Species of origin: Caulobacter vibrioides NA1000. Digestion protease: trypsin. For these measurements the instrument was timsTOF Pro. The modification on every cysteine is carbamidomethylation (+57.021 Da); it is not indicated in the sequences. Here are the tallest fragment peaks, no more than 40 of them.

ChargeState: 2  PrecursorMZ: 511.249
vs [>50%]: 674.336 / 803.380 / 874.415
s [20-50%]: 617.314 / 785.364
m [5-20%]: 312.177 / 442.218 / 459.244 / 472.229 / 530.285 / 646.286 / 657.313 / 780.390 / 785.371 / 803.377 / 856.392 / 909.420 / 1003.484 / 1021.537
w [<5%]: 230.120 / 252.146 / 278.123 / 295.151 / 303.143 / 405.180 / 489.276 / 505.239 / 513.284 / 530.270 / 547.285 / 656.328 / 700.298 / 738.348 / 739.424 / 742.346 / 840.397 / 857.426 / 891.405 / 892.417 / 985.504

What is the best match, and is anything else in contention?
FAEGSAFHR
Assignment confidence: probable, 90%

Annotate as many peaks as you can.
y2-NH3: 295.151
y2: 312.177
b4: 405.180
y3-NH3: 442.218
y3: 459.244
y4: 530.285
y5: 617.314
y6-H2O: 656.328
y6-NH3: 657.313
y6: 674.336
y7-H2O: 785.371
y7: 803.380
y8-H2O: 856.392
y8: 874.415

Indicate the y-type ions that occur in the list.
y2, y3, y4, y5, y6, y7 and y8.

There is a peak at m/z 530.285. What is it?
The m/z 530.285 peak is y4, meaning the last 4 residues (AFHR), charge 1+.